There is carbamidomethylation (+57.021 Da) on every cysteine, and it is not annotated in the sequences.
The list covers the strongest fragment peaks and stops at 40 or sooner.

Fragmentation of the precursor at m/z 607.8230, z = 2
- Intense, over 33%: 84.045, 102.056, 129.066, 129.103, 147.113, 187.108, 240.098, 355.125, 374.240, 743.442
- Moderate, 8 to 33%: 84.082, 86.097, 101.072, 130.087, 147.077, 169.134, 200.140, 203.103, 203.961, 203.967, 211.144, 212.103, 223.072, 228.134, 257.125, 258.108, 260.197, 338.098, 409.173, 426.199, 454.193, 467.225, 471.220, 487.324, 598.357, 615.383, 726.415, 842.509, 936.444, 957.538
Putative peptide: EQDVQQLNIK (very strong, 99%)
Modified residues: none
Error: +1.0 ppm
Intensity explained: 70%
Bond coverage: 8 of 9
Explained peaks:
b2-H2O: 240.098
b3-H2O: 355.125
immonium E-H2O: 84.045
y1: 147.113
y3: 374.240
a1: 102.056
y6: 743.442
y1-H2O: 129.103
y4: 487.324
y6-NH3: 726.415
y5: 615.383
immonium L/I: 86.097
y1-NH3: 130.087
y8: 957.538
y2: 260.197
int. VQ: 228.134
immonium Q: 101.072
immonium K-NH3: 84.082
int. QQ: 257.125
int. VQ-CO: 200.140
b4-H2O: 454.193
y5-NH3: 598.357
y7: 842.509
int. QDVQ: 471.220
b2: 258.108

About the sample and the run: enzyme=trypsin. The mass spectrometer was Q Exactive.